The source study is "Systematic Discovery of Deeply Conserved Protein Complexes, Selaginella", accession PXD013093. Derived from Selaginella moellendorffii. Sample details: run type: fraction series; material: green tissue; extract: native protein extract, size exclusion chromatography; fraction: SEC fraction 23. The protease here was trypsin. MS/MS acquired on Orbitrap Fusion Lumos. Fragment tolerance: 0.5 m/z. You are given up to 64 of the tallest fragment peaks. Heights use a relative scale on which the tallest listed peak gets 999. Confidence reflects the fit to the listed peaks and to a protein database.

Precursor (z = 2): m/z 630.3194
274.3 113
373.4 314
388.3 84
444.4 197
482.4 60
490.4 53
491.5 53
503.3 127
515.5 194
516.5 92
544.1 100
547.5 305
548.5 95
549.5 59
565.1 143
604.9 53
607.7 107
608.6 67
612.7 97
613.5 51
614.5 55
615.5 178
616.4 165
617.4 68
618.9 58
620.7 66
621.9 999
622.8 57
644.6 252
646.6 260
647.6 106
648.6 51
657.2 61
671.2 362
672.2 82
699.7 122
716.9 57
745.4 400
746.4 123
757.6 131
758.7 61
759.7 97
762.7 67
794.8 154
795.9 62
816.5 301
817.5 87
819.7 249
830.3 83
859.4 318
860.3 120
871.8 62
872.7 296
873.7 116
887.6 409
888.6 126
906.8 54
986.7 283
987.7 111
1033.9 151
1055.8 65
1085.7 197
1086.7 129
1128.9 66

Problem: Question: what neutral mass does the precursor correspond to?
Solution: 1258.624 Da, the result of (m/z minus 1.00728) times 2.

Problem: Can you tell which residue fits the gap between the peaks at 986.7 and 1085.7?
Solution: The gap comes to 99.0. The residue that fits is valine (V), residue mass 99.1.

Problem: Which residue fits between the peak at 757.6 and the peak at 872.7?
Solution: Gap 115.1: aspartate (D), residue mass 115.0.

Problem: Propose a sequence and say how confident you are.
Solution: [Acetyl]-MDVDLEAAVVR 0.99

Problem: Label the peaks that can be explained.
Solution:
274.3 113 y2
373.4 314 y3
388.3 84 b3
444.4 197 y4
482.4 60 ?
490.4 53 ?
491.5 53 ?
503.3 127 b4
515.5 194 y5
516.5 92 ?
544.1 100 y10²⁺
547.5 305 ?
548.5 95 ?
549.5 59 ?
565.1 143 ?
604.9 53 ?
607.7 107 ?
608.6 67 ?
612.7 97 ?
613.5 51 ?
614.5 55 ?
615.5 178 ?
616.4 165 ?
617.4 68 ?
618.9 58 ?
620.7 66 ?
621.9 999 ?
622.8 57 ?
644.6 252 y6
646.6 260 ?
647.6 106 ?
648.6 51 ?
657.2 61 ?
671.2 362 ?
672.2 82 ?
699.7 122 ?
716.9 57 ?
745.4 400 b6
746.4 123 b6 M+1
757.6 131 y7
758.7 61 y7 M+1
759.7 97 ?
762.7 67 ?
794.8 154 ?
795.9 62 ?
816.5 301 b7
817.5 87 b7 M+1
819.7 249 ?
830.3 83 ?
859.4 318 ?
860.3 120 ?
871.8 62 ?
872.7 296 y8
873.7 116 y8 M+1
887.6 409 b8
888.6 126 b8 M+1
906.8 54 ?
986.7 283 b9
987.7 111 b9 M+1
1033.9 151 ?
1055.8 65 ?
1085.7 197 b10
1086.7 129 y10
1128.9 66 ?

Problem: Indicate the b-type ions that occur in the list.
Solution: b3, b4, b6, b7, b8, b9 and b10.

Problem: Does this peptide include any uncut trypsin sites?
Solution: None.